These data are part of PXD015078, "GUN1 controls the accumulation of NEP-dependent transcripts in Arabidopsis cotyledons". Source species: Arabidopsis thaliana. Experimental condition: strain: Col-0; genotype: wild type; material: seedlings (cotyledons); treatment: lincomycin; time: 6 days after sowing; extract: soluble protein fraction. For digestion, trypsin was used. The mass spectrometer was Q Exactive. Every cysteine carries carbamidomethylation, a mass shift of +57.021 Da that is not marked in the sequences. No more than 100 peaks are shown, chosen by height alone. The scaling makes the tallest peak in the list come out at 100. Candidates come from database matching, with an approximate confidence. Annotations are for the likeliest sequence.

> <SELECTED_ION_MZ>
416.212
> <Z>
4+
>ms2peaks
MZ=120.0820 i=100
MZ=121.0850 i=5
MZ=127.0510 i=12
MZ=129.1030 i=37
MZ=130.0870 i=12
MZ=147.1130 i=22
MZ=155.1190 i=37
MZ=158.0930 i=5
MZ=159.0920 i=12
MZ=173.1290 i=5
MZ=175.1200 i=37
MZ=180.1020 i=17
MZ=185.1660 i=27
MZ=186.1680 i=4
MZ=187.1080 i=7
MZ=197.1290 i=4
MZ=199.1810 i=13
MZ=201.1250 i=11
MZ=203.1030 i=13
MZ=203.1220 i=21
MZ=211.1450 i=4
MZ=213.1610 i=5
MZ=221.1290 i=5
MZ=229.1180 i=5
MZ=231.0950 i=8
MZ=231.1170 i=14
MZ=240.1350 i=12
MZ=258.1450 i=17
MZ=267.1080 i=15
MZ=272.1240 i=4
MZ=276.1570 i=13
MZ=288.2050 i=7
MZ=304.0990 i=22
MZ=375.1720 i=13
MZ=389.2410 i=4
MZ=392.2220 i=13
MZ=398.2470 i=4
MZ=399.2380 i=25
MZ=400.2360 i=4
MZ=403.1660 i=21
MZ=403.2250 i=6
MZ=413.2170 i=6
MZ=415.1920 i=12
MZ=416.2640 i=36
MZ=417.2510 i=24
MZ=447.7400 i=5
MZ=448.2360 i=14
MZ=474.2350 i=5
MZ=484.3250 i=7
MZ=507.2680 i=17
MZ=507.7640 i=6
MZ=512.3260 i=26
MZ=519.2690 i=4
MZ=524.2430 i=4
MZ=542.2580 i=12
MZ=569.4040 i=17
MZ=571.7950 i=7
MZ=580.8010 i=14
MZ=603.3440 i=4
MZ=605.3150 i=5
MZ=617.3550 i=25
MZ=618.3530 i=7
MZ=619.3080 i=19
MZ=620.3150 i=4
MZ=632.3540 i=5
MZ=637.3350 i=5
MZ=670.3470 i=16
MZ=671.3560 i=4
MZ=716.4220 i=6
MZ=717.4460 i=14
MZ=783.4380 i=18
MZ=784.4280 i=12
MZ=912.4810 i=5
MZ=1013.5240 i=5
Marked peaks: imm F at 120.0820, y(1)-H2O at 129.1030, int(MGD) at 304.0990, y(1) at 147.1130, a(2) at 203.1220, b(4) at 403.1660, y(6) at 783.4380, y(8)^2 at 507.2680, y(2)-H2O at 258.1450, y(5) at 670.3470, int(EH) at 267.1080, b(2) at 231.1170, y(9)^2 at 580.8010, y(2) at 276.1570, a(4) at 375.1720, y(6)^2 at 392.2220, y(4) at 542.2580, y(1)-NH3 at 130.0870, y(9)-H2O^2 at 571.7950, y(3) at 413.2170, y(7) at 912.4810, imm F isotope at 121.0850, y(7)-H2O^2 at 447.7400, y(8) at 1013.5240, y(5) isotope at 671.3560, int(GDV) at 272.1240, y(4)-H2O at 524.2430
Shortlist: {"VMGDVFTELKEHEK": "confident"}
Theoretical neutral mass: 1660.8131 Da
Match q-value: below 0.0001
Observed mass: 1660.819 Da
Order not shown by the fragments: V1-M2, G3-D4